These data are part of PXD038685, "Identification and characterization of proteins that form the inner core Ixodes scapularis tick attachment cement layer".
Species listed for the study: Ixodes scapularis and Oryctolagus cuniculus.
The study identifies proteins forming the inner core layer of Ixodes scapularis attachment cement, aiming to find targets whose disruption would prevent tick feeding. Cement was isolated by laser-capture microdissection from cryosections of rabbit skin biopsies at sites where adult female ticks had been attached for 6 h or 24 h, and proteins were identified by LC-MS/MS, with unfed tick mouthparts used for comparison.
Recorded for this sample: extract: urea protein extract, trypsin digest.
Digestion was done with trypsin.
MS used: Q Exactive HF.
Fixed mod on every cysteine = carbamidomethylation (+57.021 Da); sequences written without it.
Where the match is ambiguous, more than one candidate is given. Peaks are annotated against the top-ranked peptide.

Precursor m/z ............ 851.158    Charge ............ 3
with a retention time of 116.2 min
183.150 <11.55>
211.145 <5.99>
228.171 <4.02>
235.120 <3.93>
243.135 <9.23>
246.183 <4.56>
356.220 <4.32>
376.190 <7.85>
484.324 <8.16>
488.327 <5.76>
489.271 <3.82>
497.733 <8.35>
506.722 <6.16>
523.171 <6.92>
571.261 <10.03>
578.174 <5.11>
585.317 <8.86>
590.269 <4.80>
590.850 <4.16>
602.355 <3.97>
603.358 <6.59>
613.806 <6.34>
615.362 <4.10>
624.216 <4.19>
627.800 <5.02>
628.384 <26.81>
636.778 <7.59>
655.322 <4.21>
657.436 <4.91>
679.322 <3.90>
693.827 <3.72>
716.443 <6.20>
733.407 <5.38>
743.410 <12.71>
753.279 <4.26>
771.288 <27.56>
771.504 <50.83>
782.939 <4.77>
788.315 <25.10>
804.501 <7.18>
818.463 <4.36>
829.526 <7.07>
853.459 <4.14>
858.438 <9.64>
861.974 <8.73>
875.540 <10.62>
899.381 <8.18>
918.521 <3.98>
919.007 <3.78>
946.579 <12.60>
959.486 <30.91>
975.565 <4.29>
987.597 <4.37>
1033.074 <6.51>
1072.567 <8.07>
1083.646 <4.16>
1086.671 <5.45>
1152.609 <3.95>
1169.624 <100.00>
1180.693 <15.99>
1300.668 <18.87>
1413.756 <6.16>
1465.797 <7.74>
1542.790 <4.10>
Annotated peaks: 211.145 [b(2)-NH3] | 228.171 [b(2)] | 246.183 [y(2)] | 376.190 [int(FLD)] | 488.327 [b(4)] | 489.271 [int(FLDL)] | 590.850 [y(11)++] | 603.358 [b(5)] | 657.436 [y(6)] | 716.443 [b(6)] | 733.407 [y(14)++] | 782.939 [y(15)++] | 804.501 [y(7)] | 818.463 [y(16)++] | 829.526 [b(7)] | 853.459 [y(17)-NH3++] | 861.974 [y(17)++] | 875.540 [y(8)] | 918.521 [y(18)++] | 946.579 [y(9)] | 987.597 [b(9)] | 1033.074 [b(20)++] | 1083.646 [y(10)] | 1086.671 [b(10)] | 1180.693 [y(11)] | 1465.797 [y(14)]
Candidates:
1. KVFLDLLSAVGNNPHAAFGLQLVK | 99%
Molecular formula: C119H191N31O31
Monoisotopic mass: 2550.4322 Da
Intensity explained: 26%
Neutral mass: 2550.452 Da
Order taken from the database: K1-V2, F3-L4, G11-N13, G19-L20, Q21-L22, V23-K24